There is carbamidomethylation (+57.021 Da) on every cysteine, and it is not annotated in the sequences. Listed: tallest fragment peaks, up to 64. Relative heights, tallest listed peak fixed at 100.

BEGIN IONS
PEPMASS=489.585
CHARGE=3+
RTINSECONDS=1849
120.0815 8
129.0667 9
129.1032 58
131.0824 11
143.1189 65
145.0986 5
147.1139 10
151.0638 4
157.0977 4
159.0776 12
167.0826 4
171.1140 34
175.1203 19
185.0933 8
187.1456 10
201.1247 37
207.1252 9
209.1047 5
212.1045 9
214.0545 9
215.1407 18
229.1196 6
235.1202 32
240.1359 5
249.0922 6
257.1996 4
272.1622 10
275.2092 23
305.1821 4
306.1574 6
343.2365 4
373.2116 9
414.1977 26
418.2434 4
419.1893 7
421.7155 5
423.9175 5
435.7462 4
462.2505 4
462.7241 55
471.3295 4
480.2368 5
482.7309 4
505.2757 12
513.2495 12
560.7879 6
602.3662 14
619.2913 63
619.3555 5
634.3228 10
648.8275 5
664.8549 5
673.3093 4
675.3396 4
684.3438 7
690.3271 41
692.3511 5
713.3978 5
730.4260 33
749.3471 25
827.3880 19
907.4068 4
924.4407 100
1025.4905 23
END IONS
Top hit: VASALTPHAPSMER, 0.99
PTMs: none
Formula: C62H103N19O20S
Calculated mass: 1465.7347 Da
Backbone bonds with an ion: 8 of 13
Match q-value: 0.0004
Protein match: Mediator of RNA polymerase II transcription subunit 14 (LOC113492725, A0A7E5VD27)
Position in protein: 346-359
Precursor neutral mass: 1465.733 Da
Order not shown by the fragments: S3-L5, P10-E13
Annotated peaks:
131.0824	internal AS-CO
143.1189	a2
157.0977	internal PS-CO
159.0776	internal AS
167.0826	internal PS-H2O
171.1140	b2
175.1203	y1
185.0933	internal PS
187.1456	internal LT-CO
207.1252	internal PH-CO
209.1047	internal HA
215.1407	internal LT
235.1202	internal PH
240.1359	b3-H2O
272.1622	internal SAL
306.1574	internal PHA
373.2116	internal SALT
414.1977	y7(2+)
462.7241	y8(2+)
513.2495	y9(2+)
560.7879	y10-H2O(2+)
619.2913	y5
648.8275	y12(2+)
675.3396	y13-H2O(2+)
684.3438	y13(2+)
690.3271	y6
827.3880	y7
907.4068	y8-NH3
924.4407	y8
1025.4905	y9

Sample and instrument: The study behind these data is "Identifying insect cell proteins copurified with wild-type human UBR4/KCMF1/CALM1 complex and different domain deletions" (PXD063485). organism=Trichoplusia ni. Conditions of this sample: strain: High Five cells; material: purified recombinant human UBR4/KCMF1/CALM1 complex with copurified insect proteins; extract: HisTrap affinity and size-exclusion purification. enzyme=trypsin. Spectra from Orbitrap Exploris 480, fragmentation method HCD.